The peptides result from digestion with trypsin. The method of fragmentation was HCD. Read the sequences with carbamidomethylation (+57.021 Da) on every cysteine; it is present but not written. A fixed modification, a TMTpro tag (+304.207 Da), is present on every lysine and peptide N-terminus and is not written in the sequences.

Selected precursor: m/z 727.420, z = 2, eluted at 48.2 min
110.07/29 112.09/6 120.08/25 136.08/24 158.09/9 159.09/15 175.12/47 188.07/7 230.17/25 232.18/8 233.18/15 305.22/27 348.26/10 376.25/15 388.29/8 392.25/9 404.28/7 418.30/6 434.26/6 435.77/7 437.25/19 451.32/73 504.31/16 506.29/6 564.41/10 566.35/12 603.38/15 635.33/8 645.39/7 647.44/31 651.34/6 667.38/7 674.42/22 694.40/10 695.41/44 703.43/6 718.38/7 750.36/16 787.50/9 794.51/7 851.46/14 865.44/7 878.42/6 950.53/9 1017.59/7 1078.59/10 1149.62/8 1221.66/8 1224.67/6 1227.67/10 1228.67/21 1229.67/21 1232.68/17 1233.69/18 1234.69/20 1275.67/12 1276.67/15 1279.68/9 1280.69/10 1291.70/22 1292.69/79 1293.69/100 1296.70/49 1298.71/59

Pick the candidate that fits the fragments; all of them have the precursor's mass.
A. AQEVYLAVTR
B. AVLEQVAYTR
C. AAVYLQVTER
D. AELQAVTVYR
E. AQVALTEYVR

Chosen: E (AQVALTEYVR).

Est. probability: 99%
Fragment matches: imm(R-NH3) (112.09), imm(Y) (136.08), y1-NH3 (158.09), y1 (175.12), whole tag (305.22), a1 (348.26), b1 (376.25), y3 (437.25), b2 (504.31), b3 (603.38), b4 (674.42), b5 (787.50), y7 (851.46), y8 (950.53), b7 (1017.59), y9 (1078.59)